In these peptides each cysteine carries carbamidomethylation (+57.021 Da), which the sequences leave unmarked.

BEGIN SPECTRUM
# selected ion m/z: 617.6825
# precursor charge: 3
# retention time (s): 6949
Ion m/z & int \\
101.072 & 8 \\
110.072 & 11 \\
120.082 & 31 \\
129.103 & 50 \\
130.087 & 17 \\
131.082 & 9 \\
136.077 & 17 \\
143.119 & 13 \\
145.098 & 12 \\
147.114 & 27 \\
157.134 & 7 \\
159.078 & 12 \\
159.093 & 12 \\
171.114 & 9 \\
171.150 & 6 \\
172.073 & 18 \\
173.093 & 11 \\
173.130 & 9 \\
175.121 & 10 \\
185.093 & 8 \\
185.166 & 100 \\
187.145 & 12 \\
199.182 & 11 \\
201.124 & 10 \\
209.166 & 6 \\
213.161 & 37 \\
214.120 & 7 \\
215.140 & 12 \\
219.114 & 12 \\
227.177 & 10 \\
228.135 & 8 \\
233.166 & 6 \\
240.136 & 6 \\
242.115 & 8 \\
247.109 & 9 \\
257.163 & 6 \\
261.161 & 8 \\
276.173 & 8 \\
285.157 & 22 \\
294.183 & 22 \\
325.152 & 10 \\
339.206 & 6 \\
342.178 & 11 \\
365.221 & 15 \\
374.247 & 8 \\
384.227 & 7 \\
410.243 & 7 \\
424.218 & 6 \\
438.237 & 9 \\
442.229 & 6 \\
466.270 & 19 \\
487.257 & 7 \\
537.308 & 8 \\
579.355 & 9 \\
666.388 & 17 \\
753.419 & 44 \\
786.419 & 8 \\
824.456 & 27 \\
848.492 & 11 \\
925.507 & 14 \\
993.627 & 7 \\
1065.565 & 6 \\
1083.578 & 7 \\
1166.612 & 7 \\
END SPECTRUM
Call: LVNGLGLTGTTASSLTAFK
Chance of being right: 0.99
Modified residues: none
Molecular formula: C82H139N21O27
Monoisotopic mass: 1850.0149 Da
Bonds covered: 12 of 18
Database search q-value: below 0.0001
Protein: ATP synthase subunit d, mitochondrial (ATP7, Q59PV8)
Protein's organism: Candida albicans
Observed mass: 1850.026 Da
Stretches of unproven order: L1-V2, N3-G4, L5-T8, G9-T10
Assigned peaks: 120.082 is immonium F, 129.103 is y1-H2O, 130.087 is y1-NH3, 131.082 is int TG-CO, 143.119 is int GL-CO, 145.098 is int TA-CO, 147.114 is y1, 159.078 is int TG, 171.114 is int GL, 172.073 is int NG, 173.093 is int TA, 173.130 is int SL-CO, 185.166 is a2, 187.145 is int LT-CO, 201.124 is int SL, 213.161 is b2, 214.120 is int VN, 215.140 is int LT, 219.114 is int AF, 228.135 is int GLG, 276.173 is y2-H2O, 285.157 is int NGL, 294.183 is y2, 342.178 is int NGLG, 365.221 is y3, 384.227 is b4, 466.270 is y4, 537.308 is b6-NH3, 579.355 is y5, 666.388 is y6, 753.419 is y7, 824.456 is y8, 925.507 is y9, 1065.565 is y11-H2O, 1083.578 is y11, 1166.612 is y12-H2O

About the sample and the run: The biological source of the sample is Candida albicans. Sample conditions: material: isolated mitochondria; extract: FASP trypsin digest. For digestion, trypsin was used. The mass spectrometer used was LTQ Orbitrap Elite, with HCD as the fragmentation method.